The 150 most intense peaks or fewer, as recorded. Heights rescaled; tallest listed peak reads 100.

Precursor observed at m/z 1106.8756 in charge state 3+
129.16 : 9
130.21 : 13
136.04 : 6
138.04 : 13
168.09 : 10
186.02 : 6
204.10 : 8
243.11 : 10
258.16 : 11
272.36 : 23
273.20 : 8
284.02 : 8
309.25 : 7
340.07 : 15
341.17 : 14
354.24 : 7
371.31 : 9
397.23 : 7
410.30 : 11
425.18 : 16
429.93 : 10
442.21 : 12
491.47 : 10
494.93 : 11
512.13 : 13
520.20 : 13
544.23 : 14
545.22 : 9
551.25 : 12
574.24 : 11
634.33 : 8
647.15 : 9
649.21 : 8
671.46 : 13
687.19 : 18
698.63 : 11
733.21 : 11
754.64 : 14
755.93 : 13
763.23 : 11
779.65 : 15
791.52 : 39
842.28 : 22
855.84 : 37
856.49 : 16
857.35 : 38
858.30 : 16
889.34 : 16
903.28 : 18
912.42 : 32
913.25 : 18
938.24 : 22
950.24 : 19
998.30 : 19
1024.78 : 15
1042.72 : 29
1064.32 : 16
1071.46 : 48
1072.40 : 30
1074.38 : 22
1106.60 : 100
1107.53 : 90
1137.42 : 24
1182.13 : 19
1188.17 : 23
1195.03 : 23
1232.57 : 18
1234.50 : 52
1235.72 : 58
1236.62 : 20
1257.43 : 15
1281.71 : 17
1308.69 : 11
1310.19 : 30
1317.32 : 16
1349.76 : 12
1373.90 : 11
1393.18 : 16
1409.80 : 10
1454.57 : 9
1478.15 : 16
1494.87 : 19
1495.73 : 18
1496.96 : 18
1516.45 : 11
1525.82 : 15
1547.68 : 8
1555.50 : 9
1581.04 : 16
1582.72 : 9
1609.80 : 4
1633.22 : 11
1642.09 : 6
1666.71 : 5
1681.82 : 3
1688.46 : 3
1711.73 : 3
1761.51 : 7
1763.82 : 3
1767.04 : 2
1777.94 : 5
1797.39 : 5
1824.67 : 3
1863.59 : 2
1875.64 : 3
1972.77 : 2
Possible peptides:
1) WTHSGREIAVGN(deam)SEGEIFIYDVGEQTAVPR (0.30)
2) WTHSGREIAVGNSEGEIFIYDVGEQTAVPR isolated at M+1 (0.30)
3) WTHSGR(cit)EIAVGNSEGEIFIYDVGEQTAVPR (0.10)
Observed mass: 3317.605 Da
Fragment assignments, assuming the first:
| m/z | ion |
|---|---|
| 136.04 | imm. Y |
| 186.02 | y3^2 |
| 272.36 | y5^2 or y2 |
| 371.31 | y3 |
| 397.23 | a3 |
| 425.18 | b3 or y4-NH3 |
| 442.21 | y4 |
| 512.13 | b4 |
| 551.25 | b5-H2O |
| 671.46 | y6 |
| 698.63 | b13^2 |
| 763.23 | b14^2 |
| 791.52 | b15^2 |
| 856.49 | b16^2 |
| 857.35 | y8 |
| 858.30 | y8 M+1 |
| 1042.72 | b19^2 |
| 1071.46 | y10 |
| 1072.40 | y10 M+1 |
| 1137.42 | b10 |
| 1182.13 | b21^2 |
| 1234.50 | y11 |
| 1494.87 | y13 |
| 1495.73 | y13 M+1 |
| 1516.45 | y28^2 |
| 1525.82 | b14 |
| 1582.72 | b15 |
| 1711.73 | b16 |
| 1824.67 | b17 |

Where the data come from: Taxon: Xenopus laevis. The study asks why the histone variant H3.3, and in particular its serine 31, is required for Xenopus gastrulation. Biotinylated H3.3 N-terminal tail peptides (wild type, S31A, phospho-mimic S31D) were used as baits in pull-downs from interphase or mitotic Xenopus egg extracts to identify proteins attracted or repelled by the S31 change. Experimental condition: material: egg extract; extract: biotinylated H3.3 N-terminal tail peptide pull-down, streptavidin beads. Proteins were cut into peptides with trypsin. Mass spectrometer Orbitrap Fusion, fragmentation HCD. Fragments were measured at unit resolution, so match them within 0.5 m/z.